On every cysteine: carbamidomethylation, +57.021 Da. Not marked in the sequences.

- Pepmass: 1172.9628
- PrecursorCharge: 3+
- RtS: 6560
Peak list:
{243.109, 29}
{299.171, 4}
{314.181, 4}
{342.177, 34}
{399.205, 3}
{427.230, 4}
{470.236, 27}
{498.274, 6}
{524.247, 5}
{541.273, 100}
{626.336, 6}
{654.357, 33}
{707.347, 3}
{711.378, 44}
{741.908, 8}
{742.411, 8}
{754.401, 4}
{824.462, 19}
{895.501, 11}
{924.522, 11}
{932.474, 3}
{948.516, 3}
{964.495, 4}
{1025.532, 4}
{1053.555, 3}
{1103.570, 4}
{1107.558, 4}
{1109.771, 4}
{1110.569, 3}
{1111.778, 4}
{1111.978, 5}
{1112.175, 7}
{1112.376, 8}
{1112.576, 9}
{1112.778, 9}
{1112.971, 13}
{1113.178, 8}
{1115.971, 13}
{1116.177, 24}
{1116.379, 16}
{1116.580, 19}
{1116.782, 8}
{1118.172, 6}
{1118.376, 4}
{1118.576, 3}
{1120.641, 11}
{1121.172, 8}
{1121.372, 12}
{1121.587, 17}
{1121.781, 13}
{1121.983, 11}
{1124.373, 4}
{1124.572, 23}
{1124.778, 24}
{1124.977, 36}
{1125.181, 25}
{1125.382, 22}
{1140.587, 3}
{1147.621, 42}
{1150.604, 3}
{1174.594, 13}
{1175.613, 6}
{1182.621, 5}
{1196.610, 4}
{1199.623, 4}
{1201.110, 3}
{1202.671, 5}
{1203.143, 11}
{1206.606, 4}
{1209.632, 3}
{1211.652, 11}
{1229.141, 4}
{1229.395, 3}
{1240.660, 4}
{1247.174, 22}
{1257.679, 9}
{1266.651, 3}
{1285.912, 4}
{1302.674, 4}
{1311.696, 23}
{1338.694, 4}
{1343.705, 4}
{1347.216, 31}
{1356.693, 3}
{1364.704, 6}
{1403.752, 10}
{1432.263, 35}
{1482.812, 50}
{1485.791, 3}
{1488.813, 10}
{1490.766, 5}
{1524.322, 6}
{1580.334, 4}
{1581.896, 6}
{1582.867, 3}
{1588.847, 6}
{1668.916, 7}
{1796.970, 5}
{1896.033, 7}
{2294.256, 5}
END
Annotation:
mz,ion
924.52,y8
1120.64,y10
1482.81,y14
741.91,y14 2+
1668.92,y16
1796.97,y17
1896.03,y18
948.52,y18 2+
2294.26,y22
1147.62,y22 2+
1211.65,y23 2+
1247.17,y24 2+
1311.70,y25 2+
1347.22,y26 2+
1403.75,y27 2+
1432.26,y28 2+
1488.81,y29 2+
1524.32,y30 2+
243.11,b2
342.18,b3
470.24,b4
541.27,b5
654.36,b6
711.38,b7
824.46,b8
895.50,b9
1203.14,y23-NH3 2+
1338.69,y26-NH3 2+
524.25,b5-NH3
1206.61,b12-NH3
1302.67,b13-H2O
314.18,a3
299.17,VQA internal
399.21,PMAV internal
427.23,QVQA internal
498.27,PMAVV internal
626.34,PMAVVQ internal
742.41,y14 2+ 13C
Candidates, best first:
1. (+43.01)-AQVQALGLAEAQPMAVVQSVPGAHPVPVYAFSIK, high
PTMs: carbamylation on the N-terminus; Calculated mass: 3515.8599 Da; Precursor mass error: +1.9 ppm; Bond coverage: 17 of 33; Protein: Protein PML (PML, P29590); Location: 427-460; Taxon: Homo sapiens; Observed mass: 3515.867 Da; Stretches of unproven order: A1-Q2, P13-V16, S19-V20, P21-H24, P25-V26, P27-K34

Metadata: In terms of species, the sample is from Homo sapiens. The sample: strain: U2OS; treatment: hydroxyurea; time: 24 h; extract: His10-SUMO-2 conjugate purification (denaturing). The proteins were cleaved with trypsin. Precursor fragmentation: HCD.